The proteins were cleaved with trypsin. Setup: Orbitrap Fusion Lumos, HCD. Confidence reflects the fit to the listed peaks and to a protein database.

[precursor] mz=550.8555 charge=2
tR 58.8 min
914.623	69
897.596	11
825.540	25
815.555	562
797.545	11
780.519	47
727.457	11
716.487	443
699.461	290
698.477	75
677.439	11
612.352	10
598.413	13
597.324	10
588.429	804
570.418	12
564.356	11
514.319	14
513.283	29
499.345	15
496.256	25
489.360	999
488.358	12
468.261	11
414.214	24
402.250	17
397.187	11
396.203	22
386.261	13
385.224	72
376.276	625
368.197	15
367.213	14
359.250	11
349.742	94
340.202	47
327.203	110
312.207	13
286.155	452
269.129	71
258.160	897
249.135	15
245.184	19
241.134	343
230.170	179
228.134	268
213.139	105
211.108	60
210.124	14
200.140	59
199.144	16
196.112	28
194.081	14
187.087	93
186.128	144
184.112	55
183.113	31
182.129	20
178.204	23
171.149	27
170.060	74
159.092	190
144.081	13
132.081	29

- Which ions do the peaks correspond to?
  376.276 (y1), 489.360 (y2), 588.429 (y3), 716.487 (y4), 815.555 (y5), 914.623 (y6), 286.155 (b2), 385.224 (b3), 513.283 (b4), 612.352 (b5), 359.250 (y1-NH3), 570.418 (y3-H2O), 698.477 (y4-H2O), 699.461 (y4-NH3), 897.596 (y6-NH3), 367.213 (b3-H2O), 496.256 (b4-NH3), 258.160 (a2), 171.149 (int VV-CO), 199.144 (int VV), 200.140 (int VQ-CO), 228.134 (int VQ), 327.203 (int VVQ), 159.092 (W immonium), 230.170 (intact tag)

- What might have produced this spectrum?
    WVVQVLK[+229.1629], 99%

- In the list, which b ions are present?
  b2, b3, b4 and b5.